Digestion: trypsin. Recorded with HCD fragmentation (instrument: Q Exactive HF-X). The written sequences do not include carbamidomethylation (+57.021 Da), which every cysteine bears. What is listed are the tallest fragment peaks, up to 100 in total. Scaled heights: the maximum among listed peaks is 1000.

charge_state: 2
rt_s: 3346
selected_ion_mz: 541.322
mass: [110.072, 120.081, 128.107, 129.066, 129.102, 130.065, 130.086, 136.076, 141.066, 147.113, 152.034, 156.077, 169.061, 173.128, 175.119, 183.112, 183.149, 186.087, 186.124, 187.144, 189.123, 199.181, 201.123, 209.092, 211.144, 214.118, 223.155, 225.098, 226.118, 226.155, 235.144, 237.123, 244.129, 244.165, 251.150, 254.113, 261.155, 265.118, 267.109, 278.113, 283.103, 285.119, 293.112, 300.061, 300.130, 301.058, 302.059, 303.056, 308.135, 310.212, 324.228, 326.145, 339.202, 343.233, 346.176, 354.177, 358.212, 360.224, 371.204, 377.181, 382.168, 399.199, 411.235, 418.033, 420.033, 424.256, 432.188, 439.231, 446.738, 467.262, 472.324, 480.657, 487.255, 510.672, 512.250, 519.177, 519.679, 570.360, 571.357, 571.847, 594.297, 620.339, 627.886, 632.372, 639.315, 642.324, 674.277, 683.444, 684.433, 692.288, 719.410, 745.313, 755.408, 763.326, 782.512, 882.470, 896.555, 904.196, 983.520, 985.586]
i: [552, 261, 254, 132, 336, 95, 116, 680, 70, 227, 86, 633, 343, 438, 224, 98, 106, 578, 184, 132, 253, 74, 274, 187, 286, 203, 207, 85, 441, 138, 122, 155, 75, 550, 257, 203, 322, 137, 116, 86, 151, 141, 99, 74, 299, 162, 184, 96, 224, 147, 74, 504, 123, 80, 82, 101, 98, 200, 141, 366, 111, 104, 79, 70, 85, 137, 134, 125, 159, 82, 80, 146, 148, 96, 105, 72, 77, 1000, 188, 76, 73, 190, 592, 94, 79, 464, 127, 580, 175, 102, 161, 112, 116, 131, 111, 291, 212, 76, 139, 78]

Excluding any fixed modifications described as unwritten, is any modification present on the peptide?
No.

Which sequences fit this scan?
#1 GQNVLPLVNK, almost certain, 99%

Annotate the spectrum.
* 147.113 = y1
* 261.155 = y2
* 360.224 = y3
* 570.360 = y5
* 683.444 = y6
* 782.512 = y7
* 896.555 = y8
* 186.087 = b2
* 300.130 = b3
* 399.199 = b4
* 129.102 = y1-H2O
* 130.086 = y1-NH3
* 244.129 = y2-NH3
* 169.061 = b2-NH3
* 283.103 = b3-NH3
* 382.168 = b4-NH3
* 371.204 = a4
* 310.212 = int VLP
* 324.228 = int LPL
* 424.256 = int NVLP
Probable co-eluting peptide: VTYVNYVPK/2 at m/z 541.80, with b2 201.123, y2 244.165, y3 343.233, y5 620.339, y6 719.410, y7 882.470, y8 983.520